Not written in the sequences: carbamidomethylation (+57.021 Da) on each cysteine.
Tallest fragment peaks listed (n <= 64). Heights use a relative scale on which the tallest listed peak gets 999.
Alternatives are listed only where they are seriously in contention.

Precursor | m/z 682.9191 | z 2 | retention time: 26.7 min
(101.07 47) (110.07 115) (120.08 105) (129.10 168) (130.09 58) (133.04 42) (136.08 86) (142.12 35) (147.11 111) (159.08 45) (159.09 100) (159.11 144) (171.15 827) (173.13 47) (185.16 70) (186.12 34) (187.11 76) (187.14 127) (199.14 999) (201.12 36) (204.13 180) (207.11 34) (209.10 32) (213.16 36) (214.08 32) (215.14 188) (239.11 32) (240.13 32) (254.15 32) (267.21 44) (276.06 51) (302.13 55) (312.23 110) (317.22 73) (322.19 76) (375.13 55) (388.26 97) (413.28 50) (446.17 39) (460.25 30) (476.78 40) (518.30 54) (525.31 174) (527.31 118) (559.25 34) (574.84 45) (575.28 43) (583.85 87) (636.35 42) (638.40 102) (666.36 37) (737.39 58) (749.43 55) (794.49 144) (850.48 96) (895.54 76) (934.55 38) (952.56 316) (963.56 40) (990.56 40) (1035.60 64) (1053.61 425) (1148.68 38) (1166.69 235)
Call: VVITGTGVIHALGK
Reliability: 0.99
Elemental formula: C62H109N17O17
Mass error: +3.6 ppm
Intensity explained: 78%
Protein match: 3-oxoacyl-[acyl-carrier-protein] synthase 2 (fabF, L7VRH8)
Species: Thermoclostridium stercorarium
Residues whose order the peaks leave open: G7-V8
Interpreted peaks: y1 (147.11), y2 (204.13), y3 (317.22), y4 (388.26), y5 (525.31), y6 (638.40), y8 (794.49), y9 (895.54), y10 (952.56), y10(2+) (476.78), y11 (1053.61), y11(2+) (527.31), y12 (1166.69), y12(2+) (583.85), b2 (199.14), b3 (312.23), b4 (413.28), y1-H2O (129.10), y1-NH3 (130.09), y2-H2O (186.12), y2-NH3 (187.11), y10-H2O (934.55), y11-H2O (1035.60), y11-H2O(2+) (518.30), y12-H2O (1148.68), y12-H2O(2+) (574.84), a2 (171.15), internal TG (159.08), internal VI-CO (185.16), internal IT-CO (187.14), internal HA (209.10), internal VI (213.16), internal IT (215.14), internal IHA (322.19), imm(H) (110.07)
Apparently also in the isolation window: CDVALPCATQNELDGNAAK (3+, m/z 682.98): b2 (276.06), b3 (375.13), b4 (446.17), y5 (460.25), b5 (559.25), y6 (575.28)

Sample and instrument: enzyme=trypsin. Acquisition: HCD on Q Exactive.